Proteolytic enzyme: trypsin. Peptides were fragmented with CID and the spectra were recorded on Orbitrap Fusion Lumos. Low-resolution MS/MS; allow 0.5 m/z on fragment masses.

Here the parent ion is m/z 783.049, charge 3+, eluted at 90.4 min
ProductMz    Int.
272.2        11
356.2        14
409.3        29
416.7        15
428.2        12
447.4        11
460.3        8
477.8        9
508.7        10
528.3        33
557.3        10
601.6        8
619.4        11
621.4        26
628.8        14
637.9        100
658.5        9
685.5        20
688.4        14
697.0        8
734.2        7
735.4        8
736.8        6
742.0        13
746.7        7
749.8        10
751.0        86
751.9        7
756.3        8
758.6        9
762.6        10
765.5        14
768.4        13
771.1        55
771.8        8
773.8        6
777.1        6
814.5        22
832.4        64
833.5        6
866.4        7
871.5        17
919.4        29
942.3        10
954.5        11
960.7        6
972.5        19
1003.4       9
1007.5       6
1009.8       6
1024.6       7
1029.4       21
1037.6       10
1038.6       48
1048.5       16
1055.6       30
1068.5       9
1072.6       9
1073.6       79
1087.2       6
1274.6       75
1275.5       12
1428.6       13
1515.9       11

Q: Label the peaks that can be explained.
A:
  637.9 y11^2
  1073.6 b8
  1274.6 y11
  832.4 y7
  1038.6 b17^2
  1055.6 b8-H2O
  919.4 y8
  409.3 y3
  621.4 y5
  814.5 b5
  685.5 b4
  972.5 b7
  871.5 b6
  1048.5 y9
  416.7 y7^2
  688.4 y12^2
  628.8 y11-H2O^2
  1428.6 b11
  1275.5 y11 iso1
  428.2 b2
  272.2 y2
  954.5 b7-H2O
  1515.9 b12
  557.3 b3
  758.6 b12^2 or y14-H2O^2
  735.4 y6
  460.3 y8^2
  960.7 y17^2
  777.1 precursor-H2O^3
  833.5 y7 iso1
  1087.2 b18^2
  1009.8 y18^2

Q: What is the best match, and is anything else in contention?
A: {"[TMT6plex]-VVEQEGTTPEESPNPDHPR": "99%"}

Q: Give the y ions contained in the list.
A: y2, y3, y5, y6, y7, y8, y9, y11, y12, y17 and y18.